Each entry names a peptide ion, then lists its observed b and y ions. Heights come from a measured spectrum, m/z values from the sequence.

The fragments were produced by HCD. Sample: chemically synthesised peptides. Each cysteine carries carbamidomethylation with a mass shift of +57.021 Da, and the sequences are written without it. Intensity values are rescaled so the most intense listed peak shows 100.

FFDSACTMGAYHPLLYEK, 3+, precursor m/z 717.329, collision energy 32
- 147.113 | 38 <y1>
- 276.155 | 27 <y2>
- 295.144 | 37 <b2>
- 410.171 | 11 <b3>
- 439.219 | 34 <y3>
- 552.303 | 10 <y4>
- 595.814 | 10 <y10(2+)>
- 711.858 | 20 <y12(2+)>
- 762.440 | 100 <y6>
- 791.873 | 21 <y13(2+)>
- 870.908 | 11 <y15(2+)>
- 899.499 | 26 <y7>
- 928.421 | 34 <y16(2+)>
- 1062.562 | 11 <y8>
- 1190.620 | 51 <y10>
- 1321.661 | 27 <y11>

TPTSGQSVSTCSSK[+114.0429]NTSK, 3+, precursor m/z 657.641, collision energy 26
- 147.113 | 8 <y1>
- 199.108 | 40 <b2>
- 234.145 | 14 <y2>
- 300.155 | 6 <b3>
- 335.193 | 11 <y3>
- 387.187 | 6 <b4>
- 389.706 | 6 <y6(2+)>
- 433.222 | 17 <y7(2+)>
- 444.209 | 7 <b5>
- 449.235 | 19 <y4>
- 513.238 | 43 <y8(2+)>
- 563.761 | 30 <y9(2+)>
- 572.267 | 12 <b6>
- 607.278 | 60 <y10(2+)>
- 656.812 | 8 <y11(2+)>
- 659.299 | 26 <b7>
- 691.373 | 24 <y5>
- 700.328 | 20 <y12(2+)>
- 758.368 | 34 <b8>
- 764.357 | 13 <y13(2+)>
- 778.405 | 48 <y6>
- 792.868 | 37 <y14(2+)>
- 818.865 | 6 <b15(2+)>
- 836.384 | 53 <y15(2+)>
- 845.400 | 13 <b9>
- 865.437 | 80 <y7>
- 869.389 | 8 <b16(2+)>
- 886.908 | 100 <y16(2+)>
- 935.434 | 11 <y17(2+)>
- 946.448 | 10 <b10>
- 1025.468 | 61 <y8>
- 1126.516 | 26 <y9>
- 1213.548 | 51 <y10>

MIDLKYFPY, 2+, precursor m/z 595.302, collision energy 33
- 182.081 | 2 <y1>
- 245.132 | 20 <b2>
- 279.134 | 100 <y2>
- 360.159 | 24 <b3>
- 426.202 | 12 <y3>
- 473.243 | 6 <b4>
- 601.338 | 4 <b5>
- 717.361 | 7 <y5>
- 764.401 | 16 <b6>
- 830.445 | 6 <y6>
- 911.470 | 17 <b7>
- 945.472 | 18 <y7>
- 1058.556 | 4 <y8>

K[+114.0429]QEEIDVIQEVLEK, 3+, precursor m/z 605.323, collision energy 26
- 147.113 | 6 <y1>
- 276.155 | 6 <y2>
- 371.204 | 5 <b2>
- 371.690 | 2 <b5(2+)>
- 373.208 | 9 <y6(2+)>
- 389.239 | 9 <y3>
- 429.204 | 19 <b6(2+)>
- 429.750 | 22 <y7(2+)>
- 478.738 | 14 <b7(2+)>
- 479.284 | 3 <y8(2+)>
- 488.308 | 9 <y4>
- 500.246 | 2 <b3>
- 535.280 | 4 <b8(2+)>
- 593.340 | 1 <y10(2+)>
- 599.309 | 7 <b9(2+)>
- 617.350 | 30 <y5>
- 629.289 | 18 <b4>
- 663.830 | 8 <b10(2+)>
- 713.365 | 3 <b11(2+)>
- 742.373 | 13 <b5>
- 745.409 | 100 <y6>
- 857.400 | 65 <b6>
- 858.493 | 46 <y7>
- 956.468 | 79 <b7>
- 1069.552 | 12 <b8>
- 1072.589 | 9 <y9>

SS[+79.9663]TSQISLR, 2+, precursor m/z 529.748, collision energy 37
- 175.119 | 29 <y1>
- 255.038 | 3 <b2>
- 288.203 | 10 <y2>
- 375.235 | 79 <y3>
- 488.319 | 82 <y4>
- 616.378 | 56 <y5>
- 703.410 | 100 <y6>
- 804.457 | 13 <y7>

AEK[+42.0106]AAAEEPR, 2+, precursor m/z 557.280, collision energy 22
- 201.087 | 15 <b2>
- 272.172 | 29 <y2>
- 371.193 | 76 <b3>
- 372.188 | 7 <y7(2+)>
- 401.214 | 21 <y3>
- 442.230 | 39 <b4>
- 457.241 | 100 <y8(2+)>
- 470.225 | 1 <b9(2+)>
- 513.267 | 28 <b5>
- 521.762 | 12 <y9(2+)>
- 530.257 | 24 <y4>
- 584.304 | 12 <b6>
- 601.294 | 53 <y5>
- 672.331 | 80 <y6>
- 713.346 | 11 <b7>
- 743.368 | 100 <y7>
- 842.389 | 10 <b8>
- 913.474 | 29 <y8>

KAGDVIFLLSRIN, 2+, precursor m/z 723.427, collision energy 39
- 133.061 | 8 <y1>
- 200.139 | 16 <b2>
- 257.161 | 12 <b3>
- 372.188 | 39 <b4>
- 402.246 | 8 <y3>
- 471.256 | 24 <b5>
- 489.278 | 20 <y4>
- 584.340 | 12 <b6>
- 602.362 | 34 <y5>
- 715.446 | 47 <y6>
- 731.409 | 5 <b7>
- 844.493 | 8 <b8>
- 862.515 | 100 <y7>
- 975.599 | 72 <y8>
- 1074.667 | 50 <y9>
- 1189.694 | 11 <y10>
- 1246.715 | 46 <y11>
- 1317.753 | 47 <y12>

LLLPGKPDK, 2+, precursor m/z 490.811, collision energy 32
- 147.113 | 4 <y1>
- 227.175 | 84 <b2>
- 262.140 | 2 <y2>
- 321.184 | 29 <y6(2+)>
- 340.259 | 4 <b3>
- 359.193 | 31 <y3>
- 377.727 | 13 <y7(2+)>
- 487.287 | 3 <y4>
- 544.309 | 8 <y5>
- 641.362 | 100 <y6>
- 754.446 | 25 <y7>
- 867.530 | 3 <y8>

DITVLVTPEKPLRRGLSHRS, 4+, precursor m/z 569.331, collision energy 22
- 229.118 | 13 <b2>
- 330.166 | 10 <b3>
- 429.234 | 6 <b4>
- 436.265 | 1 <y11(3+)>
- 511.630 | 3 <y13(3+)>
- 542.318 | 4 <b5>
- 545.313 | 13 <y14(3+)>
- 578.336 | 39 <y15(3+)>
- 616.031 | 77 <y16(3+)>
- 649.053 | 36 <y17(3+)>
- 682.736 | 100 <y18(3+)>

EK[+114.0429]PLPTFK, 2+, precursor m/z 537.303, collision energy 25
- 147.113 | 4 <y1>
- 294.181 | 3 <y2>
- 351.713 | 1 <y6(2+)>
- 372.188 | 20 <b2>
- 395.229 | 2 <y3>
- 472.782 | 3 <y7(2+)>
- 492.282 | 28 <y4>
- 582.325 | 2 <b4>
- 605.366 | 2 <y5>
- 702.419 | 100 <y6>
- 927.493 | 1 <b7>

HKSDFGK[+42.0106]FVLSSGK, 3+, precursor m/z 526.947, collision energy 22
- 147.113 | 2 <y1>
- 204.134 | 2 <y2>
- 291.166 | 6 <y3>
- 295.679 | 2 <y6(2+)>
- 369.213 | 17 <y7(2+)>
- 378.198 | 20 <y4>
- 421.711 | 100 <b7(2+)>
- 454.266 | 11 <y8(2+)>
- 468.220 | 4 <b4>
- 482.777 | 2 <y9(2+)>
- 491.282 | 48 <y5>
- 495.246 | 56 <b8(2+)>
- 544.780 | 35 <b9(2+)>
- 556.311 | 8 <y10(2+)>
- 590.351 | 46 <y6>
- 601.322 | 14 <b10(2+)>
- 615.289 | 3 <b5>
- 644.838 | 4 <b11(2+)>
- 672.310 | 3 <b6>
- 721.388 | 3 <y13(2+)>
- 737.419 | 80 <y7>
- 842.416 | 16 <b7>
- 907.525 | 3 <y8>

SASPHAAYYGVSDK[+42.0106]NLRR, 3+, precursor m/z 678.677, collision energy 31
- 159.076 | 13 <b2>
- 175.119 | 7 <y1>
- 246.108 | 2 <b3>
- 364.730 | 21 <y5(2+)>
- 465.759 | 2 <y7(2+)>
- 480.220 | 3 <b5>
- 543.804 | 3 <y9(2+)>
- 551.257 | 2 <b6>
- 625.336 | 8 <y10(2+)>
- 706.868 | 16 <y11(2+)>
- 728.453 | 6 <y5>
- 742.386 | 54 <y12(2+)>
- 777.905 | 100 <y13(2+)>
- 846.434 | 37 <y14(2+)>
- 894.961 | 51 <y15(2+)>
- 938.477 | 17 <y16(2+)>

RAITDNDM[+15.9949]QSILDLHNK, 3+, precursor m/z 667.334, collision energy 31
- 147.113 | 13 <y1>
- 261.156 | 29 <y2>
- 341.230 | 26 <b3>
- 370.208 | 6 <y6(2+)>
- 393.691 | 17 <b7(2+)>
- 398.215 | 37 <y3>
- 442.277 | 12 <b4>
- 467.208 | 17 <b8(2+)>
- 511.299 | 30 <y4>
- 557.304 | 30 <b5>
- 574.754 | 22 <b10(2+)>
- 626.326 | 40 <y5>
- 671.347 | 30 <b6>
- 739.410 | 74 <y6>
- 786.374 | 100 <b7>
- 852.494 | 44 <y7>
- 870.423 | 4 <b15(2+)>
- 933.409 | 30 <b8>
- 939.526 | 57 <y8>
- 1061.468 | 12 <b9>
- 1148.500 | 12 <b10>

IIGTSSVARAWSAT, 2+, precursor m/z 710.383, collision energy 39
- 120.066 | 15 <y1>
- 191.103 | 5 <y2>
- 227.175 | 31 <b2>
- 284.197 | 12 <b3>
- 385.245 | 3 <b4>
- 615.336 | 2 <b12(2+)>
- 691.352 | 9 <y6>
- 762.389 | 23 <y7>
- 861.458 | 12 <y8>
- 885.515 | 6 <b9>
- 948.490 | 21 <y9>
- 956.552 | 4 <b10>
- 1035.522 | 31 <y10>
- 1136.569 | 11 <y11>
- 1142.632 | 2 <b11>
- 1193.591 | 100 <y12>
- 1306.675 | 10 <y13>